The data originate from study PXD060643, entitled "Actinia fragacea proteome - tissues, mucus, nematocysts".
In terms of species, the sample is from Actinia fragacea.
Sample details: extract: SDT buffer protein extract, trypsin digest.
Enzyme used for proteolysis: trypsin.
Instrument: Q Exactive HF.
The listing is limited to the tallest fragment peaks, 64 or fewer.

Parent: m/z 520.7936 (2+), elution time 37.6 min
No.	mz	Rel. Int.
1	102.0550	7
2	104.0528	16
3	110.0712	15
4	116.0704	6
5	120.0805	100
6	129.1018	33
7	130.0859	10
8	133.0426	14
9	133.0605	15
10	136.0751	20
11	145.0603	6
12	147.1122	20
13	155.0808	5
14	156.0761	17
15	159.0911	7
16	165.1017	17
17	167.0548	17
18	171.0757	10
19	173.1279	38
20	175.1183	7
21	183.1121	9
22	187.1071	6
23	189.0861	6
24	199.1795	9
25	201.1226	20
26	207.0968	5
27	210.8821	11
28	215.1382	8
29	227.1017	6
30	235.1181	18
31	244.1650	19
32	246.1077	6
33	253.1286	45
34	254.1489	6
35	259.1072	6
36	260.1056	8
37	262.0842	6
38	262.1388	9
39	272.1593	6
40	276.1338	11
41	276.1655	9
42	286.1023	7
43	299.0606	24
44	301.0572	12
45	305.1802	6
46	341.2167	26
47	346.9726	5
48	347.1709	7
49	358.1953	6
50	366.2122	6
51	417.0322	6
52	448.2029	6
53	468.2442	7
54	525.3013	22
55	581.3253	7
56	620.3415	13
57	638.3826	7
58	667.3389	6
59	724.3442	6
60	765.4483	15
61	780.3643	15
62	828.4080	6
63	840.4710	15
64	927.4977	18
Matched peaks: y1 +K 147.11; y2 +P 244.17; y3 +P 341.22; y5 +PS 525.30; y6 +I 638.38; y9 +SAM 927.50; b2 +IS 201.12; b3 +A 272.16; y1-18 129.10; y1-17 130.09; b2-18 183.11; b3-18 254.15; a2 173.13; immonium M 104.05
Peptide candidates:
* ISAMIPSPPK | near certain, 99%
Modified residues: none
Cleavages seen: 8 of 9
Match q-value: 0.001
Protein: WASH complex subunit 1-like (LOC116288382, A0A6P8H3S6)